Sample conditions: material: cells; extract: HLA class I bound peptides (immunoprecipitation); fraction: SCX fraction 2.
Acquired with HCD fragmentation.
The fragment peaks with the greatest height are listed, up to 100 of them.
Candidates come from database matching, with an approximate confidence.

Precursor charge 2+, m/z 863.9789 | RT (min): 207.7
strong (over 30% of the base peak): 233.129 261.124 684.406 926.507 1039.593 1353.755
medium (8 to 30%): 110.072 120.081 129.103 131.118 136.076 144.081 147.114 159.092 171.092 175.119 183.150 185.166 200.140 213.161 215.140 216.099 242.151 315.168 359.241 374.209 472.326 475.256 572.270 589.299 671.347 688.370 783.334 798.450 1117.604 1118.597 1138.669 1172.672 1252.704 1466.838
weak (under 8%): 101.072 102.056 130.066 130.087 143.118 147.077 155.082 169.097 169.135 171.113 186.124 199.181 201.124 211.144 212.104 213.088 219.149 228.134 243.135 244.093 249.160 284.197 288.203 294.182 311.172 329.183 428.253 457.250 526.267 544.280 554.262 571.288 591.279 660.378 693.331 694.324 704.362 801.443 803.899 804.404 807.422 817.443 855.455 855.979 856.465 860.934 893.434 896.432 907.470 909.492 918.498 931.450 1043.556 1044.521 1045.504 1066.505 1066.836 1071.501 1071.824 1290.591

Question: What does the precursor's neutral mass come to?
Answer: Mass (neutral) 1725.943 Da, computed as (m/z − 1.00728) × 2.

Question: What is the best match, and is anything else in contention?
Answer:
1) PYITNVLQNPDLALR - very strong

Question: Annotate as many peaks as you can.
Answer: y1 = 175.119; y2 = 288.203; y3 = 359.241; y4 = 472.326; y6 = 684.406; y7 = 798.450; y8 = 926.507; y9 = 1039.593; y10 = 1138.669; y11 = 1252.704; y12 = 1353.755; y13 = 1466.838; b2 = 261.124; b3 = 374.209; b4 = 475.256; b5 = 589.299; b6 = 688.370; b9 = 1043.556; b4-H2O = 457.250; b5-H2O = 571.288; b5-NH3 = 572.270; b6-NH3 = 671.347; a2 = 233.129; a6 = 660.378; internal VL-CO = 185.166; internal NP = 212.104; internal PD = 213.088; internal VL = 213.161; internal IT = 215.140; internal TN = 216.099; internal LQ = 242.151; internal ITN-H2O = 311.172; internal TNV = 315.168; internal ITN = 329.183; internal ITNV = 428.253; immonium Q = 101.072; immonium Y = 136.076

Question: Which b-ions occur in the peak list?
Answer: b2, b3, b4, b5, b6 and b9.